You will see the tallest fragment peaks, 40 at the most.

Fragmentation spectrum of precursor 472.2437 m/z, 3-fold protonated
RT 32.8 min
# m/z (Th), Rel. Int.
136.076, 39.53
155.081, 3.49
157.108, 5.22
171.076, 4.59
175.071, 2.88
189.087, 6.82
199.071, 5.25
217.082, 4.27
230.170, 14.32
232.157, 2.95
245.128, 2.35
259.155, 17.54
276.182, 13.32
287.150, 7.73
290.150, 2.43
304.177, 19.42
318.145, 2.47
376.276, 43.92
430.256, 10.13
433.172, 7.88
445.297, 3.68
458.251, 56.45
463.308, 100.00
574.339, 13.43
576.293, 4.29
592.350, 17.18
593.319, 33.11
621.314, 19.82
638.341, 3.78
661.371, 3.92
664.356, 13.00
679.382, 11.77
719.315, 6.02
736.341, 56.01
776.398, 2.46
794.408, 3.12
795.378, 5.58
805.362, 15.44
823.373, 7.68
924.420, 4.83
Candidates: {"RFPGYDSESK(tmt)": 0.99}
Calculated monoisotopic mass: 1413.7091 Da
Error: +0.1 ppm
Taxon: Mus musculus
Order not shown by the fragments: R1-F2, P3-G4
Interpreted peaks: 376.28 = y1 | 463.31 = y2 | 232.16 = y2++ | 592.35 = y3 | 679.38 = y4 | 794.41 = y5 | 304.18 = b2 | 458.25 = b4 | 621.31 = b5 | 736.34 = b6 | 823.37 = b7 | 445.30 = y2-H2O | 574.34 = y3-H2O | 661.37 = y4-H2O | 776.40 = y5-H2O | 287.15 = b2-NH3 | 719.32 = b6-NH3 | 805.36 = b7-H2O | 276.18 = a2 | 430.26 = a4 | 593.32 = a5 | 795.38 = a7 | 155.08 = int PG | 189.09 = int SE-CO | 199.07 = int SE-H2O | 217.08 = int SE | 245.13 = int FP | 318.15 = int PGY | 433.17 = int PGYD | 136.08 = Y immonium | 230.17 = cleaved tag

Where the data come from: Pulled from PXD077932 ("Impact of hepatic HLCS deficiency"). The origin of the sample is Mus musculus. Recorded for this sample: run type: fraction series; material: liver; genotype: Hlcs floxed; time: 24 h fasted; tmt mix: eGFP-injected control and iCre-injected Hlcs liver knockout; fraction: 22. The digesting enzyme was trypsin. Spectra were acquired by HCD fragmentation; the instrument was Orbitrap Fusion Lumos.